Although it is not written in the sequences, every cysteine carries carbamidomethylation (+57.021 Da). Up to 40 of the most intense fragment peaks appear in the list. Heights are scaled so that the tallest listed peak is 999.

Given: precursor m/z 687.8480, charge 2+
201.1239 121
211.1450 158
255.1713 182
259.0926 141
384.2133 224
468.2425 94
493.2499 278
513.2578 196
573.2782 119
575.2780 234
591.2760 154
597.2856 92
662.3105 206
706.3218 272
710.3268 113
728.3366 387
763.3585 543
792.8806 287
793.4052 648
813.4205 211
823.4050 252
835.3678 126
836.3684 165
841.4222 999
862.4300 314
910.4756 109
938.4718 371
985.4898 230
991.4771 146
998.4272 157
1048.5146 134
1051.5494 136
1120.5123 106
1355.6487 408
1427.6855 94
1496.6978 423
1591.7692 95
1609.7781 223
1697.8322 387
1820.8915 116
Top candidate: [+27.9949]-LIEEVTADETAR
Reliability: 0.80
Annotated peaks:
y_5 591.2760
y_6 662.3105
y_7 763.3585
y_8 862.4300
y_9 991.4771
y_10 1120.5123
b_2 255.1713
b_3 384.2133
b_4 513.2578

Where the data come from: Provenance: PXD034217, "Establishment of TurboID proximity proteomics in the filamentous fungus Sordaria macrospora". Sampled organism(s): Sordaria macrospora. Conditions of this sample: material: mycelium; medium: Sordaria Westergaard's medium with 50 nM biotin and 40 mg/L arginine; time: 4 days growth; treatment: biotin boost 10 µM, 30 min; extract: biotin affinity purification (Strep-Tactin). Digestion protease: trypsin. Note that the instrument was Q Exactive HF. Peaks come from MaxQuant's processed lists, in which most multiply charged fragments are given as 1+.